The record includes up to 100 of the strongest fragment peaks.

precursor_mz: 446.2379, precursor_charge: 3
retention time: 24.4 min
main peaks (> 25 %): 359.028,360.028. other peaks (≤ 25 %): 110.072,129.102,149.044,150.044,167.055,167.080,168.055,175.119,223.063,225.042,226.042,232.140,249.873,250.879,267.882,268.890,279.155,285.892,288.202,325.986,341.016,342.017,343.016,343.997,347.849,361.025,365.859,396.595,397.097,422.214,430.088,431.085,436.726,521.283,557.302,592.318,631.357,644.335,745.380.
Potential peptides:
- HGGAVVATSPLDGR	0.90
Modified residues: none; Calculated monoisotopic mass: 1335.6895 Da; Explained intensity: 7%; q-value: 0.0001; Measured neutral mass: 1335.692 Da
Peak identities: 110.07 [imm H], 175.12 [y1], 232.14 [y2], 279.16 [y5^2+], 422.21 [b5], 521.28 [b6], 557.30 [y5], 592.32 [b7], 644.34 [y6], 745.38 [y7]

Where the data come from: The sample comes from Saccharomyces cerevisiae. Conditions of this sample: strain: BY4741; material: cells; genotype: NAT3-protein A tagged; treatment: bait Nat3p (NatB); extract: IgG affinity purification of translating ribosomes (sel-TRAP). Proteins were digested with trypsin. Instrument: Q Exactive, HCD.